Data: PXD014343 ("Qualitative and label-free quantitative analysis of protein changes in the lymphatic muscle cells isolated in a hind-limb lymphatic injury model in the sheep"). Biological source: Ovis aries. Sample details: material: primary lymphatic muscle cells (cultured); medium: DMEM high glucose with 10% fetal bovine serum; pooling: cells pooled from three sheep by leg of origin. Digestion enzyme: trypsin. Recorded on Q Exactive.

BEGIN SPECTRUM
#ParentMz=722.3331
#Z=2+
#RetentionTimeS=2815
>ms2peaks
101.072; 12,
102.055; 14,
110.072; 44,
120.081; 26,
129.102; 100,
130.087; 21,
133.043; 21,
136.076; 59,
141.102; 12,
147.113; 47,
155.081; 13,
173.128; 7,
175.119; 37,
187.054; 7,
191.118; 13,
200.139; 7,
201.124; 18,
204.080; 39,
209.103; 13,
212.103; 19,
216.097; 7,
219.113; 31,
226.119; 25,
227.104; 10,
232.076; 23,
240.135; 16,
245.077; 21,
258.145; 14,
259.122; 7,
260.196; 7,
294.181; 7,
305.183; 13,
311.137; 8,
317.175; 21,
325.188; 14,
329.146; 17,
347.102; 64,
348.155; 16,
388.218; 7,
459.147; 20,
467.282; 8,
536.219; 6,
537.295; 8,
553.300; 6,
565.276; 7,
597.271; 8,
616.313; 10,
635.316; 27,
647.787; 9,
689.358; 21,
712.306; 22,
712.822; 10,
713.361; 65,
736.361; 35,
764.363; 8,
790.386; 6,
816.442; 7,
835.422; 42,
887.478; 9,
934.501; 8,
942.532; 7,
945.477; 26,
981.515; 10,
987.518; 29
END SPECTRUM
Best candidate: C(cam)ADYVVTGSWSAK
Match confidence: 99%
Modified residues: carbamidomethylation on C1
Calculated monoisotopic mass: 1442.6500 Da
Mass error: +1.1 ppm
Bonds covered: 7 of 12
Measured neutral mass: 1442.652 Da
Order taken from the database: C1-A2, G8-W10, S11-A12
Marked peaks: 129.10 -> y1-H2O, 130.09 -> y1-NH3, 133.04 -> a1, 136.08 -> immonium Y, 147.11 -> y1, 200.14 -> y2-H2O, 201.12 -> y2-NH3, 204.08 -> a2, 232.08 -> b2, 240.14 -> internal VTG-H2O, 258.15 -> internal VTG, 305.18 -> y3, 347.10 -> b3, 635.32 -> y6, 736.36 -> y7, 934.50 -> y9